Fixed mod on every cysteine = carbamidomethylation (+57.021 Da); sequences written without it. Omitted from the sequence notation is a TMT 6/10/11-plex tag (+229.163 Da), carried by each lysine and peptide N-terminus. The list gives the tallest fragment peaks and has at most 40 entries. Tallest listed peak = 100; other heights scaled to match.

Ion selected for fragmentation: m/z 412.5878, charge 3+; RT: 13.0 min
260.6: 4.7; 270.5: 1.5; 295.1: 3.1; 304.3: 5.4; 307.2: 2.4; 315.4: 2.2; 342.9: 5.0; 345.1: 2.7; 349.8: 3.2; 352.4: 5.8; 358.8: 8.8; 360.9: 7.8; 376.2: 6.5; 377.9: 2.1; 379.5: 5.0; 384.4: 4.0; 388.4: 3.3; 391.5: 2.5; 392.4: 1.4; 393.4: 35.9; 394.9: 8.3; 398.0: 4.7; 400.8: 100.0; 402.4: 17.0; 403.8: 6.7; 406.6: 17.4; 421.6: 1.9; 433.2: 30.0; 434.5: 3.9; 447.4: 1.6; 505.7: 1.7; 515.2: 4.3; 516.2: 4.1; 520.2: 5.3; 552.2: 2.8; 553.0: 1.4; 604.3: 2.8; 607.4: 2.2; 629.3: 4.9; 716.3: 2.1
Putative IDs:
1) SVVNSSGK [98%]
Mods: only the fixed ones
Formula: C47[13C]8H96N12[15N]2O17
From protein: DNA-directed RNA polymerase subunit beta' (rpoC, P0A8T8)
Protein's organism: Escherichia coli
Precursor neutral mass: 1234.742 Da
Order taken from the database: S1-V3
Explained peaks: y_4²⁺ 304.3; b_5²⁺ 358.8; y_1 376.2; b_6-H2O²⁺ 393.4; b_6²⁺ 402.4; p-H2O³⁺ 406.6; y_2 433.2; b_3 515.2; y_3 520.2; y_4 607.4; b_4 629.3; b_5 716.3

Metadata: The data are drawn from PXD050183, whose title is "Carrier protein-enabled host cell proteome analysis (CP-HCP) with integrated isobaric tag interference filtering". This one is from Escherichia coli. The sample: strain: DH5-alpha; material: cell lysate digest; medium: LB broth. Proteolytic enzyme: trypsin. MS2 spectra: CID, acquired on Orbitrap Fusion. Fragment tolerance: 0.5 m/z.